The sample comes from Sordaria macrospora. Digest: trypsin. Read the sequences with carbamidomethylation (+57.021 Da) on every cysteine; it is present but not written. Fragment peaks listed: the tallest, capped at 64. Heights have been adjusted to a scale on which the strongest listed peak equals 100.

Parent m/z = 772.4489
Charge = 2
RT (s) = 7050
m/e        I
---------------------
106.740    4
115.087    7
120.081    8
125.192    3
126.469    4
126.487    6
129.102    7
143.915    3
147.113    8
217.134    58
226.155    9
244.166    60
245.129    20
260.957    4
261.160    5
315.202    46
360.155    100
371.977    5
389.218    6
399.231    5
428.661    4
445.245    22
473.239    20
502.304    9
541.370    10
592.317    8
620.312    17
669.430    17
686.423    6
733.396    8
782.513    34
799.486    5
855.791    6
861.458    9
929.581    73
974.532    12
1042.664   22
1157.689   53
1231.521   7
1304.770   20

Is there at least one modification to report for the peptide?
Nope.

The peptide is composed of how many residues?
Residue count: 14.

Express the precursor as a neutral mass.
1542.883 Da, from (m/z − 1.00728) × 2.

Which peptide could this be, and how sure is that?
AAPFDIFLQIIAPK - secure, 99%

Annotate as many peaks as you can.
- 360.155: internal PFD
- 929.581: y8
- 244.166: y2
- 217.134: internal PF-CO
- 1157.689: y10
- 315.202: y3
- 782.513: y7
- 1042.664: y9
- 245.129: internal PF
- 473.239: internal PFDI
- 1304.770: y11
- 669.430: y6
- 620.312: internal PFDIF
- 541.370: y5
- 502.304: internal IFLQ
- 226.155: y2-H2O
- 733.396: internal PFDIFL
- 147.113: y1
- 120.081: immonium F
- 129.102: y1-H2O
- 115.087: a2
- 389.218: internal FLQ
- 261.160: internal IF

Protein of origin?
Cellobiose dehydrogenase-like cytochrome domain-containing protein (SMACR_06841, A0A8S8ZHS2), residues 81 to 94.

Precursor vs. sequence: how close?
Compared with the calculated m/z (772.4478), the error amounts to +1.5 ppm.